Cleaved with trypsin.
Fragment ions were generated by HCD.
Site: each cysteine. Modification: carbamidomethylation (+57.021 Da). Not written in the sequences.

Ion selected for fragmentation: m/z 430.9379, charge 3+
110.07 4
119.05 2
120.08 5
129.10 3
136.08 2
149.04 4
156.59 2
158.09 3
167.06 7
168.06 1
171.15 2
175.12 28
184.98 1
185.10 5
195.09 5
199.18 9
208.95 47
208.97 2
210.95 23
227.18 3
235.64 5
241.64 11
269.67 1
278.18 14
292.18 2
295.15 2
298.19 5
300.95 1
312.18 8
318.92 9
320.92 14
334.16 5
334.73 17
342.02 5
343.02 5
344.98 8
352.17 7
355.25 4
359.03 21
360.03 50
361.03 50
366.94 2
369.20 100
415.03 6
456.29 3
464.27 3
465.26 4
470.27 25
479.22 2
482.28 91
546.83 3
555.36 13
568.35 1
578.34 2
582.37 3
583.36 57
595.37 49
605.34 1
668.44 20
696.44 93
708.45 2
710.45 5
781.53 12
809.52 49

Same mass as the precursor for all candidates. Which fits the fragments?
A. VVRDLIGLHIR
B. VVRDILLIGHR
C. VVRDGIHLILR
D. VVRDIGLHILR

The answer is B. Matched b and y ions stand at 11 for A, 18 for B, 5 for C and 8 for D.

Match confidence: 0.99
Peak identities: 175.12: y1; 312.18: y2; 156.59: y2++; 369.20: y3; 185.10: y3++; 482.28: y4; 241.64: y4++; 595.37: y5; 298.19: y5++; 708.45: y6; 546.83: y9++; 355.25: b3; 470.27: b4; 235.64: b4++; 583.36: b5; 292.18: b5++; 696.44: b6; 809.52: b7; 158.09: y1-NH3; 295.15: y2-NH3; 352.17: y3-NH3; 464.27: y4-H2O; 465.26: y4-NH3; 578.34: y5-NH3; 171.15: a2; 555.36: a5; 668.44: a6; 781.53: a7; 195.09: int(GH); 199.18: int(IL-CO); 227.18: int(IL); 110.07: immonium H